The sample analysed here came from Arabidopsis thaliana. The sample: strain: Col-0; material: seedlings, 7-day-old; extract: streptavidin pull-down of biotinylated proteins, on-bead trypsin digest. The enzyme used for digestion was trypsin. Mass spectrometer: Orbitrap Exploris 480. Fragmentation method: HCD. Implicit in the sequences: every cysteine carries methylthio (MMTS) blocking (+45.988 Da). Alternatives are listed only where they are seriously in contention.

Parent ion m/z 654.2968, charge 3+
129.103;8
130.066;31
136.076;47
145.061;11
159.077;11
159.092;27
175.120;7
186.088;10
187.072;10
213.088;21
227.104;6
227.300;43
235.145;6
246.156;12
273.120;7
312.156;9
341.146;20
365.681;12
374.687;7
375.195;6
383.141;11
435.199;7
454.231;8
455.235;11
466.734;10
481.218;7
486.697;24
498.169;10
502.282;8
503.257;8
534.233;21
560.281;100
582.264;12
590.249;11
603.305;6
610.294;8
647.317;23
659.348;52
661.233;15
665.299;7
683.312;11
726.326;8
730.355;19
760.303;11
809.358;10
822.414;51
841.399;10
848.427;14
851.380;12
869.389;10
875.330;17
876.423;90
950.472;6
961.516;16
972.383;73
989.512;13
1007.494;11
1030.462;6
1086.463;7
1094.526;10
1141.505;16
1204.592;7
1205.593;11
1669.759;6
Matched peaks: 383.141 y3; 498.169 y4; 661.233 y5; 760.303 y6; 875.330 y7; 972.383 y8; 486.697 y8(2+); 534.233 b4; 647.317 b5; 374.687 b6(2+); 876.423 b7; 989.512 b8; 129.103 y1-H2O; 730.355 b6-H2O; 365.681 b6-H2O(2+); 848.427 a7; 961.516 a8; 312.156 internal PDV; 454.231 internal QIPD; 590.249 internal PDVYD; 136.076 immonium Y
Sequences that fit:
* DRFDITQIPDVYDSCK - 99%
Modifications: only the fixed ones
Chemical formula: C84H129N21O29S2
Theoretical neutral mass: 1959.8706 Da
Precursor mass error: -1.1 ppm
Intensity explained: 41%
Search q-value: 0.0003
Residues whose order the peaks leave open: D1-D4, S14-K16